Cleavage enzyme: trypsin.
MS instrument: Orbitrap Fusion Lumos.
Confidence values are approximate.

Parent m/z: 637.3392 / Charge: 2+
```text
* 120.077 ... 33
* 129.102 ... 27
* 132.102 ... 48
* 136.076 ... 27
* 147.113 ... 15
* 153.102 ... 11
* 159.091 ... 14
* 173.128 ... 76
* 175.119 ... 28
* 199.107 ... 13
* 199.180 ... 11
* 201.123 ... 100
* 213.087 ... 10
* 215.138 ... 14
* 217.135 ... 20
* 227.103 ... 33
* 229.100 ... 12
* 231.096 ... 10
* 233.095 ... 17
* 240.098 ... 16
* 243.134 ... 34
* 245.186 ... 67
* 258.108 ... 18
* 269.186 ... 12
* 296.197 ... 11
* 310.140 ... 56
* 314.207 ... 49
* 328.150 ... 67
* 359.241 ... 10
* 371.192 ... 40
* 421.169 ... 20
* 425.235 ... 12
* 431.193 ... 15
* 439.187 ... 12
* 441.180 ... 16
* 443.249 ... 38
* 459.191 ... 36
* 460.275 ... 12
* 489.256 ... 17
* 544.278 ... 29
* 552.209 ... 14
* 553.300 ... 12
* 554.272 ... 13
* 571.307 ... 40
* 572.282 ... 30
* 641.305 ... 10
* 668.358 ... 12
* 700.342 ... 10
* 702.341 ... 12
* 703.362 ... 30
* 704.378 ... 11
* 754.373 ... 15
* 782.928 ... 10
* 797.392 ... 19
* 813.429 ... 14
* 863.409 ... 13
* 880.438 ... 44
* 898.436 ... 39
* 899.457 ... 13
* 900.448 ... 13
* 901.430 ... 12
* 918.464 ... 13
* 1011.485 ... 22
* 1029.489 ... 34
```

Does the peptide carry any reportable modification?
No, none to report.

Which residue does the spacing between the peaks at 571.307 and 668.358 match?
Observed 97.051, residue mass 97.053, matched to proline (P).

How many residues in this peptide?
The peptide has 11 residues.

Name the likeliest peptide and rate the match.
SLLEQPETMLL - confident

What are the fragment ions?
132.10	y1
173.13	a2
199.11	internal PE-CO
201.12	b2
213.09	internal ET-H2O
215.14	internal LE-CO
227.10	internal PE
231.10	internal ET
233.10	internal TM
240.10	internal EQ-H2O
243.13	internal LE
245.19	y2
258.11	internal EQ
296.20	b3-H2O
310.14	internal PET-H2O
314.21	b3
328.15	internal PET
371.19	internal LEQ
425.24	b4-H2O
443.25	b4
459.19	internal PETM
553.30	b5-H2O
571.31	b5
668.36	b6
703.36	y6
880.44	b8-H2O
1011.49	b9-H2O
1029.49	b9

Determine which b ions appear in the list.
b2, b3, b4, b5, b6 and b9.

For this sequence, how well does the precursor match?
The mass error is +0.2 ppm, as the calculated m/z is 637.3390.